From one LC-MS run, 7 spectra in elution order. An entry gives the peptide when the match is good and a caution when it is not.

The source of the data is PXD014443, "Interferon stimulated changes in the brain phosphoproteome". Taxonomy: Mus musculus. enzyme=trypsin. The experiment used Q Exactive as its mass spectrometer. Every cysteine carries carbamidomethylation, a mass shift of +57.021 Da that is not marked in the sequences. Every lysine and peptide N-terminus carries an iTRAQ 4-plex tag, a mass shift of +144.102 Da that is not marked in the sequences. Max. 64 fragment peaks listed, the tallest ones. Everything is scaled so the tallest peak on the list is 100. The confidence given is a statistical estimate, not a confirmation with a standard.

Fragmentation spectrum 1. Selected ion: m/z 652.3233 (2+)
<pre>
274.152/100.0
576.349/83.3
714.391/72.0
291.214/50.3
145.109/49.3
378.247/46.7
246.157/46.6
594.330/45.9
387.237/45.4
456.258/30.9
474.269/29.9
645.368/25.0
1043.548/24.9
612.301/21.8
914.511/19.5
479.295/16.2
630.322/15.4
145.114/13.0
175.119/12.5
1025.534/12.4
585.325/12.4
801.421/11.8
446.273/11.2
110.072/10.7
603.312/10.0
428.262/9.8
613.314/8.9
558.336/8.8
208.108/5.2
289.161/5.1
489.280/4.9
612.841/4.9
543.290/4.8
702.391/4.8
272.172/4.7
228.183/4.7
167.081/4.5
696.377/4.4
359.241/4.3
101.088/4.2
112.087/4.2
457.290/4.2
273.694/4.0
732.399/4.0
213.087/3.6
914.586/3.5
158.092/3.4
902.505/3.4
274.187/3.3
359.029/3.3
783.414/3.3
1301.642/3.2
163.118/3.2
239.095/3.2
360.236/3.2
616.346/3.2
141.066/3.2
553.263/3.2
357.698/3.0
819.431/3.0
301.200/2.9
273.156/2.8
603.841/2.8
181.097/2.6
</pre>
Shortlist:
* EISSS[Phospho]PTSK, 90%
* EISS[Phospho]SPTSK, 5%
Molecular formula: C46[13C]6H91N12[15N]2O22P; Mass error: +0.7 ppm; Bonds covered: 7 of 8; Measured neutral mass: 1302.632 Da; Residues the ladder does not order: S4-S5
Explained peaks under the best match:
  145.109 cleaved tag
  246.157 a1
  274.152 b1
  274.187 y1-NH3
  291.214 y1
  359.241 a2
  360.236 y2-H2O
  378.247 y2
  387.237 b2
  446.273 a3
  456.258 b3-H2O
  474.269 b3
  479.295 y3
  543.290 b4-H2O
  558.336 y4-H2O
  576.349 y4
  630.322 b5-H3PO4
  645.368 y5-H3PO4
  732.399 y6-H3PO4
  819.431 y7-H3PO4

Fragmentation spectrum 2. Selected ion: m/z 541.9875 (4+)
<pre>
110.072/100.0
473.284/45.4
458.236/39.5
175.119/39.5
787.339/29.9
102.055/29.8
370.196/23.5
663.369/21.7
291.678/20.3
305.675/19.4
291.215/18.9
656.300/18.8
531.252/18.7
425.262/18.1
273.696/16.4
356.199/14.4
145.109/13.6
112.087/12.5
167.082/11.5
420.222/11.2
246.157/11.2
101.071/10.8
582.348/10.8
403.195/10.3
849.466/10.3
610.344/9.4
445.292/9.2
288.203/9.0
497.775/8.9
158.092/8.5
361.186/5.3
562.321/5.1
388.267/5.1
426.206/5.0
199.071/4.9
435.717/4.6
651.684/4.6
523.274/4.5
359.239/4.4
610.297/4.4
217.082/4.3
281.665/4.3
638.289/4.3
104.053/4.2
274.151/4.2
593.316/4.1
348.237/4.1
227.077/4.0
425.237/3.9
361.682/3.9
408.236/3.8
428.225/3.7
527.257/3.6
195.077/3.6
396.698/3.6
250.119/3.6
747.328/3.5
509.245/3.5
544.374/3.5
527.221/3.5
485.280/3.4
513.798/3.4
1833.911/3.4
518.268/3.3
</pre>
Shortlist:
* EEQTDTS[Phospho]DGESVTHHIR, 90%
* EEQTDT[Phospho]SDGESVTHHIR, 10%
Molecular formula: C81[13C]3H134N26[15N]O38P; Mass error: +0.8 ppm; Bonds covered: 11 of 16; Measured neutral mass: 2163.921 Da; Residues the ladder does not order: T4-D5, T6-D8, G9-E10, S11-V12
Explained peaks under the best match:
  101.071 immonium Q
  102.055 immonium E
  110.072 immonium H
  112.087 immonium R-NH3
  145.109 cleaved tag
  158.092 y1-NH3
  175.119 y1
  246.157 a1
  274.151 b1
  281.665 y4++
  288.203 y2
  403.195 b2
  408.236 y3-NH3
  425.237 y7++
  425.262 y3
  518.268 y9++
  531.252 b3
  562.321 y4
  610.297 y11-H3PO4++
  663.369 y5
  747.328 b5
  849.466 y7

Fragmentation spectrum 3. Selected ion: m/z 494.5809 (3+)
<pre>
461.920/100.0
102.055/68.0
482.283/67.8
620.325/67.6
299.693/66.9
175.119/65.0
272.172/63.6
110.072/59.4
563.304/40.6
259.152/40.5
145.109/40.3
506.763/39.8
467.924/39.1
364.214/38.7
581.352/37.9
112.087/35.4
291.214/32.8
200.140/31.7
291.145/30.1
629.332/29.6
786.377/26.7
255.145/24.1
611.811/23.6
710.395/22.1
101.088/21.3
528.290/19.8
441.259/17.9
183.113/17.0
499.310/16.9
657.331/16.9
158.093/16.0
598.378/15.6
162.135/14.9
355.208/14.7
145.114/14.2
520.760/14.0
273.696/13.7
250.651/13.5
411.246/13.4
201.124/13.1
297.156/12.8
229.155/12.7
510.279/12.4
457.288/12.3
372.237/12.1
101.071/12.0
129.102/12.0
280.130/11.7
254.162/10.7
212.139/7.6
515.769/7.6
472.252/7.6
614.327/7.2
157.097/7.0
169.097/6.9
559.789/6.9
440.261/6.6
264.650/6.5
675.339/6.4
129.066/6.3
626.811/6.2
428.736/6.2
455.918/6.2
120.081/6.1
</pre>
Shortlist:
* NLS[Phospho]SEEVARPR, 90%
* NLSS[Phospho]EEVARPR, 5%
Molecular formula: C55[13C]3H101N19[15N]O23P; Mass error: +3.5 ppm; Bonds covered: 9 of 10; Measured neutral mass: 1480.721 Da; Residues the ladder does not order: A8-R9
Explained peaks under the best match:
  102.055 immonium E
  112.087 immonium R-NH3
  145.109 cleaved tag
  158.093 y1-NH3
  175.119 y1
  254.162 y2-H2O
  255.145 y2-NH3
  259.152 b1
  272.172 y2
  299.693 y5++
  355.208 b2-NH3
  364.214 y6++
  372.237 b2
  411.246 y3-NH3
  428.736 y7++
  441.259 b3-H3PO4
  461.920 precursor-H3PO4+++
  472.252 y8++
  482.283 y4-NH3
  499.310 y4
  506.763 y9-H3PO4++
  528.290 b4-H3PO4
  563.304 y10-H3PO4++
  581.352 y5-NH3
  598.378 y5
  657.331 b5-H3PO4
  710.395 y6-NH3
  786.377 b6-H3PO4

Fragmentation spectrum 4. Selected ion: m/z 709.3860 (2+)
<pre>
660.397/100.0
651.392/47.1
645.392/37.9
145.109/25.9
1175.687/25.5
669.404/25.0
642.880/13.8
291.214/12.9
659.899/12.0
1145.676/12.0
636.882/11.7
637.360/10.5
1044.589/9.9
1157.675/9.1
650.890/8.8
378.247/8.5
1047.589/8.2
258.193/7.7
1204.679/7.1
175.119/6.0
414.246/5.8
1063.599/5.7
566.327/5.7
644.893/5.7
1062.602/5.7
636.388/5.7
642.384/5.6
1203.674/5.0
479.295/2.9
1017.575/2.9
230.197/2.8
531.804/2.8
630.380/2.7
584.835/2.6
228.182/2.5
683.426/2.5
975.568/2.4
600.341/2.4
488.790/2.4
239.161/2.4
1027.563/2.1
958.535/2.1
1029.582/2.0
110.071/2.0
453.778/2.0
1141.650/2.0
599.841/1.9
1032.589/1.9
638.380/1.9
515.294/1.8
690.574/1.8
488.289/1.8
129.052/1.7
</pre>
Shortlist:
* LSS[Phospho]LRASTSK, 95%
Molecular formula: C51[13C]6H105N16[15N]2O21P; Mass error: -0.5 ppm; Bonds covered: 7 of 9; Measured neutral mass: 1416.757 Da; Residues the ladder does not order: S2-S3, L4-R5
Explained peaks:
  145.109 cleaved tag
  230.197 a1
  258.193 b1
  291.214 y1
  378.247 y2
  414.246 b3-H3PO4
  453.778 y7++
  479.295 y3
  488.289 y8-H3PO4++
  515.294 b9-H3PO4++
  531.804 y9-H3PO4++
  566.327 y4
  637.360 y5
  660.397 precursor-H3PO4++
  683.426 b5-H3PO4
  975.568 y8-H3PO4
  1029.582 b9-H3PO4
  1062.602 y9-H3PO4
  1063.599 y9-H3PO4 iso1

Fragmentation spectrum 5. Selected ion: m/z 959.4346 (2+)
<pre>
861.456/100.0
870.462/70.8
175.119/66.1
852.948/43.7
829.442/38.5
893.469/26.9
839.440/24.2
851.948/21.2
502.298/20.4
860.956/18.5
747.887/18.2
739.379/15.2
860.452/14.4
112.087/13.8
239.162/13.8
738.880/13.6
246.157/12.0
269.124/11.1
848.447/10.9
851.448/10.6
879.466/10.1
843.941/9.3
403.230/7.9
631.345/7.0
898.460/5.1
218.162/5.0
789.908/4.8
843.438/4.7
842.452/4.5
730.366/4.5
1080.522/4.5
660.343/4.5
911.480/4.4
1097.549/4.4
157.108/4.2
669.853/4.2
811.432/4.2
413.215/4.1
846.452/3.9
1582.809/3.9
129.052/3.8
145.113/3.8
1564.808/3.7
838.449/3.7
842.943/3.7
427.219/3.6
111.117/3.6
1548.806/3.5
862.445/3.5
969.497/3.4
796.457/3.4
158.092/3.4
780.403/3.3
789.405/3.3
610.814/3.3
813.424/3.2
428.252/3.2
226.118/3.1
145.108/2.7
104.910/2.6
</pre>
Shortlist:
* TPGS[Phospho]RQAS[Phospho]PTEVVER, 45%
* T[Phospho]PGSRQAS[Phospho]PTEVVER, 40%
* T[Phospho]PGSRQASPT[Phospho]EVVER, 5%
* TPGS[Phospho]RQASPT[Phospho]EVVER, 5%
Measured neutral mass: 1916.855 Da
Explained peaks under the best match:
  112.087 immonium R-NH3
  145.108 cleaved tag
  157.108 y1-H2O
  158.092 y1-NH3
  175.119 y1
  218.162 a1
  246.157 b1
  403.230 y3
  427.219 PTEV internal
  502.298 y4
  631.345 y5
  811.432 y7-H2O
  829.442 y7
  898.460 y8-H3PO4
  969.497 y9-H3PO4
  1097.549 y10-H3PO4

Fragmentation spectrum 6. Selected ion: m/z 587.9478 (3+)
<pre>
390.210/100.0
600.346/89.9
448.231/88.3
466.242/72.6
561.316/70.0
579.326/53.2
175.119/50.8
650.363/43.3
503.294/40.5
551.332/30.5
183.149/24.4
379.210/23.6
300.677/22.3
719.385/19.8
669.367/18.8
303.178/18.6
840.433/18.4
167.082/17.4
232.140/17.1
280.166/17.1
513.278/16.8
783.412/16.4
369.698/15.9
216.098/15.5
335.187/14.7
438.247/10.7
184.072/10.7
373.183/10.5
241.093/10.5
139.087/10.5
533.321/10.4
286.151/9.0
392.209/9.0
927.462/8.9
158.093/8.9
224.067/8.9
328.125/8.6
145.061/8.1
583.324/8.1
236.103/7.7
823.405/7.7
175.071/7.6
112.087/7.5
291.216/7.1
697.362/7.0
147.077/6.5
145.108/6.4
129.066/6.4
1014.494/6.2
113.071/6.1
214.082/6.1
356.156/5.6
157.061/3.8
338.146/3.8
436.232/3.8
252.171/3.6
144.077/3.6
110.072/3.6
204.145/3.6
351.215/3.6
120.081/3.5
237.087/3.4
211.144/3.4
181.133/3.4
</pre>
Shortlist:
* SFSLASSGNS[Phospho]PISQR, 99%
Molecular formula: C68[13C]3H117N21[15N]O28P; Mass error: -0.0 ppm; Bonds covered: 10 of 14; Measured neutral mass: 1760.822 Da; Residues the ladder does not order: S6-S10
Explained peaks:
  112.087 immonium R-NH3
  120.081 immonium F
  145.061 SG internal
  145.108 cleaved tag
  147.077 SS-CO internal
  157.061 SS-H2O internal
  158.093 y1-NH3
  175.071 SS internal
  175.119 y1
  183.149 PI-CO internal
  204.145 a1
  211.144 PI internal
  216.098 SQ internal
  232.140 b1
  286.151 y2-NH3
  300.677 y5++
  303.178 y2
  335.187 y6-H3PO4++
  351.215 a2
  373.183 y3-NH3
  379.210 b2
  390.210 y3
  392.209 y7-H3PO4++
  438.247 a3
  448.231 b3-H2O
  466.242 b3
  503.294 y4
  551.332 a4
  561.316 b4-H2O
  579.326 b4
  583.324 y5-NH3
  600.346 y5
  650.363 b5
  669.367 y6-H3PO4
  719.385 b6-H2O
  783.412 y7-H3PO4
  840.433 y8-H3PO4
  927.462 y9-H3PO4
  1014.494 y10-H3PO4

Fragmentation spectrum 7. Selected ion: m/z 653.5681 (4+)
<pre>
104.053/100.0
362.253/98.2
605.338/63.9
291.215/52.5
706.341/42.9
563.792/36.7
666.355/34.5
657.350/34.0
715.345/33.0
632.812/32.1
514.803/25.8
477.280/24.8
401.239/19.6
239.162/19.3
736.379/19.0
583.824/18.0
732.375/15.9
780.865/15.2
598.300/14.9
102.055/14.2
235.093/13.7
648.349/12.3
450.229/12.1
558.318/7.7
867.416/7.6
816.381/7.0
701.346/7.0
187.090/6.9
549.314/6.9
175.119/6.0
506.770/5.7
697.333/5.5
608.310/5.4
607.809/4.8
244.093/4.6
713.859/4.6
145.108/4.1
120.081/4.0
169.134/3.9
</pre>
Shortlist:
* KSS[Phospho]LDLNSSEMAIMMGADAK, 50%
* KS[Phospho]SLDLNSSEMAIMMGADAK, 45%
Measured neutral mass: 2610.243 Da
Explained peaks under the best match:
  102.055 immonium E
  104.053 immonium M
  145.108 cleaved tag
  244.093 GAD internal
  291.215 y1
  362.253 y2
  401.239 b5-H3PO4++
  450.229 b5++
  477.280 y3
  506.770 b6++
  514.803 b7-H3PO4++
  558.318 b8-H3PO4++
  563.792 b7++
  598.300 b8-H2O++
  605.338 y5
  666.355 b10-H3PO4++
  706.341 b10-H2O++
  715.345 b10++
  736.379 y6
  780.865 b11++
  816.381 b12++
  867.416 y7